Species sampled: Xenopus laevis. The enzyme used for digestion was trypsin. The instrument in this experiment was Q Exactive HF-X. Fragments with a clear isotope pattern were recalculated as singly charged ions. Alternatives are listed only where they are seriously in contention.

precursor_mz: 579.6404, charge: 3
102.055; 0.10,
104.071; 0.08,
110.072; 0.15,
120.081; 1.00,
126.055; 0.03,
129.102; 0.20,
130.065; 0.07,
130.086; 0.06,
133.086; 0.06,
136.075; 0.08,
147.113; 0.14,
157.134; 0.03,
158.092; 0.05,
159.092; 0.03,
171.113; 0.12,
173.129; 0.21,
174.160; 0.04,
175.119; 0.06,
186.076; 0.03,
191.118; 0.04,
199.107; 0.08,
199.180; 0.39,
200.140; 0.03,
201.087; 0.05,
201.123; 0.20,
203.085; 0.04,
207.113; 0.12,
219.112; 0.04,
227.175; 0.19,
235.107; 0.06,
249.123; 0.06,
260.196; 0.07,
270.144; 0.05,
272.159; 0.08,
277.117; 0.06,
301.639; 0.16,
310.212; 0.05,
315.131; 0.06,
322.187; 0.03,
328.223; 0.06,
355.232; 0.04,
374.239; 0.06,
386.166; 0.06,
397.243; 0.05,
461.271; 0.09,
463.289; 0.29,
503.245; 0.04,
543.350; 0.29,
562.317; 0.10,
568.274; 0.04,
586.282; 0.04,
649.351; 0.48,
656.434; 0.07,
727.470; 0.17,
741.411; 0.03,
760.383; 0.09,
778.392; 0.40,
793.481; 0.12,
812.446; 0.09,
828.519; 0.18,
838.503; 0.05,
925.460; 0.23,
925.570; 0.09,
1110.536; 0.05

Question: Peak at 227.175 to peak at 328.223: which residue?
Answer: The distance between the peaks is 101.048, which fits the residue mass of threonine (T), 101.048.

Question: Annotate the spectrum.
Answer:
102.055: imm E
120.081: imm F
129.102: y(1)-H2O
130.086: y(1)-NH3
147.113: y(1)
171.113: internal-VA
173.129: internal-TV-CO
191.118: internal-AF-CO
199.180: a(2)
201.087: internal-AE
201.123: internal-TV
219.112: internal-AF
227.175: b(2)
249.123: internal-FE-CO
260.196: y(2)
272.159: internal-TVA
277.117: internal-FE
310.212: b(3)-H2O
315.131: internal-AEN
328.223: b(3)
374.239: y(3)
386.166: internal-AENA
461.271: y(4)
562.317: y(5)
649.351: y(6)
741.411: b(7)
760.383: y(7)-H2O
778.392: y(7)
812.446: b(8)
925.460: y(8)
1110.536: y(10)

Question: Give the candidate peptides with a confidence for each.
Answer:
- IITVAENAFESTSNIK: firm, 99%

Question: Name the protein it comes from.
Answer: LRRNT domain-containing protein (XELAEV_18025287mg, A0A974D0J6), residues 526 to 541.

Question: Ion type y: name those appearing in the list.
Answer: y1, y2, y3, y4, y5, y6, y7, y8 and y10.

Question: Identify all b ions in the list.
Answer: b2, b3, b7 and b8.